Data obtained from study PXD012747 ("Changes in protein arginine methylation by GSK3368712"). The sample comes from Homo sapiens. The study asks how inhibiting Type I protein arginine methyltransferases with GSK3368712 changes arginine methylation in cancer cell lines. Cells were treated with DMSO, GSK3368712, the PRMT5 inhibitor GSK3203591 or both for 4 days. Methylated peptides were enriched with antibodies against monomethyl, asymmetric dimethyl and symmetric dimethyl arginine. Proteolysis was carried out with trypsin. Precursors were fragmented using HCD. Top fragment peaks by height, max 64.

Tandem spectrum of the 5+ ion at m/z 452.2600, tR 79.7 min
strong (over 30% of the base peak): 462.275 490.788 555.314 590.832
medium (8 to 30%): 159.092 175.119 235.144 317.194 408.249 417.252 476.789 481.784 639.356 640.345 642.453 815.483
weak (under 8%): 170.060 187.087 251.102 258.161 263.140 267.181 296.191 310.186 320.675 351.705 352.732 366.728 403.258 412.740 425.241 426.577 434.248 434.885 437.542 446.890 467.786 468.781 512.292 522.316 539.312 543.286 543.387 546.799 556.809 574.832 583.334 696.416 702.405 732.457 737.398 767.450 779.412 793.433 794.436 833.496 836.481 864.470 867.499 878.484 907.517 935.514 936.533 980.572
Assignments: 159.092 = W immonium, 175.119 = y1, 263.140 = y5-H2O 2+, 310.186 = b5 2+, 317.194 = y3, 320.675 = y6 2+, 366.728 = b6 2+, 408.249 = b7-H2O 2+, 412.740 = y7 2+, 417.252 = b7 2+, 426.577 = y11 3+, 462.275 = y8 2+, 481.784 = b8-H2O 2+, 490.788 = b8 2+, 522.316 = b4, 539.312 = b9 2+, 543.286 = y5, 546.799 = y9-NH3 2+, 555.314 = y9 2+, 574.832 = b10 2+, 590.832 = y10 2+, 639.356 = y11 2+, 640.345 = y6, 732.457 = b6, 815.483 = b7-H2O, 833.496 = b7, 980.572 = b8
Best hit: LHR[+28.0313]SPLTFPAWVR[+28.0313]PPEAAR (strong, 85%)
Molecular formula: C106H165N31O24; Calculated mass: 2256.2644 Da; Error: -0.3 ppm; Share of listed intensity explained: 74%; Cleavages seen: 13 of 18; Organism: Homo sapiens; Precursor neutral mass: 2256.264 Da; Residues whose order the peaks leave open: L1-S4, P15-E16